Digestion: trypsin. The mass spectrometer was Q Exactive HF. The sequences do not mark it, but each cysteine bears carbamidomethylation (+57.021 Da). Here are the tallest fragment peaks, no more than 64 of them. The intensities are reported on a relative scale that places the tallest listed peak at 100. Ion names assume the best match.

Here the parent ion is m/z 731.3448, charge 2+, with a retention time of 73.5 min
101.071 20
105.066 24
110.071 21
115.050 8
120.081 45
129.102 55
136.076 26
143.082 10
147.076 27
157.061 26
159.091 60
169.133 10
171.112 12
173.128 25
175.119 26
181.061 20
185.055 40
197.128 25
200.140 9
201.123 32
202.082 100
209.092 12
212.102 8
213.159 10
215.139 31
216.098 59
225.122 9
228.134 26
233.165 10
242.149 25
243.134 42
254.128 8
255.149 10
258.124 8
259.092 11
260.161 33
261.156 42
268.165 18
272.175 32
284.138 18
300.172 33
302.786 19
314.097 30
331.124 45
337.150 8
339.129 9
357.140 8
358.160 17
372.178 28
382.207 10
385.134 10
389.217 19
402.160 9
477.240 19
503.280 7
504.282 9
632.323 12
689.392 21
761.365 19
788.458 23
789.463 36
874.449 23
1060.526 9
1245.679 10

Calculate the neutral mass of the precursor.
That works out to 1460.675 Da: (m/z − 1.00728) × 2.

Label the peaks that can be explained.
y2 +NK: 261.156
y4 +LE: 503.280
y5 +E: 632.323
y6 +E: 761.365
y7 +L: 874.449
y8 +W: 1060.526
b2 +SN: 202.082
b3 +E: 331.124
b4 +A: 402.160
y1-H2O: 129.102
y6-H2O^2: 372.178
b2-NH3: 185.055
b3-NH3: 314.097
b4-NH3: 385.134
W immonium: 159.091

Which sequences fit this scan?
1. SNEAWLEELENK (0.99)

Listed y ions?
y2, y4, y5, y6, y7 and y8.

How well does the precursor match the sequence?
The m/z calculates to 731.3464, so the error is -2.2 ppm.